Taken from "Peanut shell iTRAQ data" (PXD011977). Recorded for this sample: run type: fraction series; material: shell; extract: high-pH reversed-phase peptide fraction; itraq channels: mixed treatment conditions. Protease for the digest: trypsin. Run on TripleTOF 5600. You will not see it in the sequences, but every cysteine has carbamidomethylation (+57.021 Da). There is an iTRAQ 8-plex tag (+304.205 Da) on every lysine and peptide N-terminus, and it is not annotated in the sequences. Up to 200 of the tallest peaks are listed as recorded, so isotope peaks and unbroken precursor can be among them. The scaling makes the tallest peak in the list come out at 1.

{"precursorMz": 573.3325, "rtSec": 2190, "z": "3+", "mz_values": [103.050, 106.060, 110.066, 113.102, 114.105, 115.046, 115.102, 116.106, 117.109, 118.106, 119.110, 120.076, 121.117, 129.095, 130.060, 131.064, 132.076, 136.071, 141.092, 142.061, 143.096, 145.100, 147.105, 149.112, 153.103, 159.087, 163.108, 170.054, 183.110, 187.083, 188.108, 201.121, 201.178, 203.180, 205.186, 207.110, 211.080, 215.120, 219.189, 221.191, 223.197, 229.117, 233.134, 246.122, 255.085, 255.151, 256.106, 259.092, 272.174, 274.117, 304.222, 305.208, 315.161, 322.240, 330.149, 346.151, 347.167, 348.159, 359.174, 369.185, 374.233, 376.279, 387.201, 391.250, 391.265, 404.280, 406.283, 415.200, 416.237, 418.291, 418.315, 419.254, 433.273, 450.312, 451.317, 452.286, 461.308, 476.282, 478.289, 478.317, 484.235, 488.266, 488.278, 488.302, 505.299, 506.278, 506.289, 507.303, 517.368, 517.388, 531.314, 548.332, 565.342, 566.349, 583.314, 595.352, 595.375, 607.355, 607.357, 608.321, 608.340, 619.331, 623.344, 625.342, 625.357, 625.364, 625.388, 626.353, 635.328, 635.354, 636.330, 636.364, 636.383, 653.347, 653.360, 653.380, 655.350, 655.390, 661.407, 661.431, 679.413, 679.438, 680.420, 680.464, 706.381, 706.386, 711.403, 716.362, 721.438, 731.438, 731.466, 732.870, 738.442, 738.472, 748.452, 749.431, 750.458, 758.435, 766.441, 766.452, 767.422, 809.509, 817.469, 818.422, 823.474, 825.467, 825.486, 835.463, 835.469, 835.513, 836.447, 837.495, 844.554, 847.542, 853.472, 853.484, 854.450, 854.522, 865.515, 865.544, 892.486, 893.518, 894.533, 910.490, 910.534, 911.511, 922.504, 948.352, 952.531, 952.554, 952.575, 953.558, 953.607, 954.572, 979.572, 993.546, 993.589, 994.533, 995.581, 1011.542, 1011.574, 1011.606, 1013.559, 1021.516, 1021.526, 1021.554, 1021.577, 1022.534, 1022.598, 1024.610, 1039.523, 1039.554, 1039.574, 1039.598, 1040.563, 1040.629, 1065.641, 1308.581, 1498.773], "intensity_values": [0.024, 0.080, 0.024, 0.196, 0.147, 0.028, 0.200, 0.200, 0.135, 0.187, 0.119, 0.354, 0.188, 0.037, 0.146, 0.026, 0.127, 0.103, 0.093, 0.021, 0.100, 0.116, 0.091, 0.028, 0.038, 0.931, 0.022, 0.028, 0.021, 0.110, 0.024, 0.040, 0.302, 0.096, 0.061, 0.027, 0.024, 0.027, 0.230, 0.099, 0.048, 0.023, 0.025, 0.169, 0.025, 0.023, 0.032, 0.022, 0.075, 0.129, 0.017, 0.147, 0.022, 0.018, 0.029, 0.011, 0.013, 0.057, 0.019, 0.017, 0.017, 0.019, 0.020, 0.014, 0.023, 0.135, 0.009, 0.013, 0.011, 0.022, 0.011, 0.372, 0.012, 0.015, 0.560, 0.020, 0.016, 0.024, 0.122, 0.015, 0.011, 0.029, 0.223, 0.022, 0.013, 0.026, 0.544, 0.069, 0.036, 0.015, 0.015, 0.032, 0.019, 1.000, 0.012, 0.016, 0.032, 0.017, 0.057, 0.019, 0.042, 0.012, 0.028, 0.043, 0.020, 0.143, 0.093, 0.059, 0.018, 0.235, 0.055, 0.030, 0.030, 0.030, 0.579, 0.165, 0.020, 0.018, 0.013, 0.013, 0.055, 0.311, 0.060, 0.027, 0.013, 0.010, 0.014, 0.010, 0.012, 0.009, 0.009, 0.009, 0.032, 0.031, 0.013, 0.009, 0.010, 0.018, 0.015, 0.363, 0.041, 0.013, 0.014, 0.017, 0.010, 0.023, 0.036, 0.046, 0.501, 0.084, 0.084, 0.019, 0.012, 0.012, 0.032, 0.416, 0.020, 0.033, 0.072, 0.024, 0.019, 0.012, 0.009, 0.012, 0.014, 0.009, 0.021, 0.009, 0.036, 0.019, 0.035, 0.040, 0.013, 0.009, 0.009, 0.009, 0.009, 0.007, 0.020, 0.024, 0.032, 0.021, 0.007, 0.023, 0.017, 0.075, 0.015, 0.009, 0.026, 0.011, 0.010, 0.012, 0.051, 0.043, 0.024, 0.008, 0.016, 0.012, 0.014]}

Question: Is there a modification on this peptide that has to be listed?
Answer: None.

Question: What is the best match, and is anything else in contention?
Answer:
  NSFISWIDK	0.99

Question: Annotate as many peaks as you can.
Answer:
113.102 → reporter ion
114.105 → reporter ion
115.102 → reporter ion
116.106 → reporter ion
117.109 → reporter ion
118.106 → reporter ion
119.110 → reporter ion
121.117 → reporter ion
391.265 → a1
415.200 → int(WID)
419.254 → b1
451.317 → y1
478.289 → a2
488.278 → b2-H2O
506.289 → b2
548.332 → y2-H2O
566.349 → y2
625.364 → a3
635.354 → b3-H2O
636.330 → b3-NH3
653.360 → b3
661.431 → y3-H2O
679.438 → y3
749.431 → b4-NH3
766.452 → b4
825.486 → a5
835.463 → b5-H2O
836.447 → b5-NH3
853.472 → b5
865.515 → y4
952.531 → y5
1021.554 → b6-H2O
1039.554 → b6
1065.641 → y6

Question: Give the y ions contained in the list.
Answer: y1, y2, y3, y4, y5 and y6.

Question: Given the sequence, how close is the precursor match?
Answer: Calculation gives m/z 573.3293, hence an error of +5.6 ppm.

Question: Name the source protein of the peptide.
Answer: PRISE-like Rossmann-fold domain-containing protein (Ahy_A05g022481, A0A445D0U4), residues 407 to 415 (shared; other genes: 1).